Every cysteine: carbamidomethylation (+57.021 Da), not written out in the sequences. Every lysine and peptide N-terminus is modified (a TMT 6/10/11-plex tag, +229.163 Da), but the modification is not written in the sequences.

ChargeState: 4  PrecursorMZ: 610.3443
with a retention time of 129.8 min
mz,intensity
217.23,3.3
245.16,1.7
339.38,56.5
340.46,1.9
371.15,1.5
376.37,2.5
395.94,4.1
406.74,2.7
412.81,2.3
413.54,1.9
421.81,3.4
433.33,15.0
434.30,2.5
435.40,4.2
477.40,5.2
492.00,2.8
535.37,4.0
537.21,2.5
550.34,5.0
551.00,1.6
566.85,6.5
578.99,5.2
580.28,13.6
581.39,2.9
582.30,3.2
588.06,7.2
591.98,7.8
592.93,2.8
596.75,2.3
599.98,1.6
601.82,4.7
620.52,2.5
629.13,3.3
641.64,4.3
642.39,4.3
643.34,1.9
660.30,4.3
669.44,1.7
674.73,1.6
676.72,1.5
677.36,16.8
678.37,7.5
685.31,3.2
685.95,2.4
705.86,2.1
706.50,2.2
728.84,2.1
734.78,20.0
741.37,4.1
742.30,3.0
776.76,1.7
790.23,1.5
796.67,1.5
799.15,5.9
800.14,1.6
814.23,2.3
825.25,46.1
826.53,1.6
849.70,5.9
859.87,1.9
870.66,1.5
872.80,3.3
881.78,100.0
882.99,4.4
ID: unknown
Precursor neutral mass: 2437.348 Da

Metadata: organism=Mus musculus. Sample details: material: liver; strain: Collaborative Cross inbred strains (mixed); mixed: 10 Collaborative Cross mice of both sexes plus pooled reference channel. Protease: trypsin. MS2 spectra: CID, acquired on Orbitrap Fusion Lumos. Low-resolution MS/MS; allow 0.5 m/z on fragment masses.